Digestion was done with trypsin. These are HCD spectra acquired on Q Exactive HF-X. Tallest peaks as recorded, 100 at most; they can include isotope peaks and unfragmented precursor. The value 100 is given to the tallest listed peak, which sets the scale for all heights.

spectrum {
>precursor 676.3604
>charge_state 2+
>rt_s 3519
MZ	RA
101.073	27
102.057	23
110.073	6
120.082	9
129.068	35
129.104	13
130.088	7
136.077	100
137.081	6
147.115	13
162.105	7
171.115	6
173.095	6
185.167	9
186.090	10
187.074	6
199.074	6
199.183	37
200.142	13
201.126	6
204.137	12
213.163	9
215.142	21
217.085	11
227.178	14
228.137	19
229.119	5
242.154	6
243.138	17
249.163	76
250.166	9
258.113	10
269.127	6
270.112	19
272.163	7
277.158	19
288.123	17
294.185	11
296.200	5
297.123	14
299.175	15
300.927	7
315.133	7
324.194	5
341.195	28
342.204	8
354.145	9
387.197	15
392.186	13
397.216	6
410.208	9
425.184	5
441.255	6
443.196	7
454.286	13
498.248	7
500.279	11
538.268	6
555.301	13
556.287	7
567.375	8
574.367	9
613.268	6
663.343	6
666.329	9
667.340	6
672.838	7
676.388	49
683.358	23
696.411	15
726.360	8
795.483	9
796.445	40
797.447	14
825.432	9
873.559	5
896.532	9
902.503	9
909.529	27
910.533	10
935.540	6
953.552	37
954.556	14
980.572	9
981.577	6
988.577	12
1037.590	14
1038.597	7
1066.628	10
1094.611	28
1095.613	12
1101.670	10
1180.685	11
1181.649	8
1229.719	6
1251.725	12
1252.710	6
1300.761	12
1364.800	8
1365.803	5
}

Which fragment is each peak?
147.115	y1 +K
294.185	y2 +F
441.255	y3 +F
555.301	y4 +N
683.358	y5 +Q
796.445	y6 +L
909.529	y7 +L
980.572	y8 +A
1037.590	y9 +G
1094.611	y10 +G
129.068	b2 +GA
258.113	b3 +E
315.133	b4 +G
443.196	b6 +GA
129.104	y1-H2O
130.088	y1-NH3
277.158	y2-NH3
666.329	y5-NH3
297.123	b4-H2O
354.145	b5-H2O
425.184	b6-H2O
538.268	b7-H2O
101.073	a2
186.090	GGA internal
242.154	GAL internal
299.175	GGAL internal
102.057	immonium E
120.082	immonium F
797.447	y6 iso1
910.533	y7 iso1
981.577	y8 iso1
1038.597	y9 iso1
1095.613	y10 iso1

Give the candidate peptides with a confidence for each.
GAEGGALLQNFFK (very strong, 99%)
Probably mixed in: ELVLNIYDLQVIDHEGR [z=3] - b2 243.138, b3 342.204, y4 498.248, y6 726.360, y7 825.432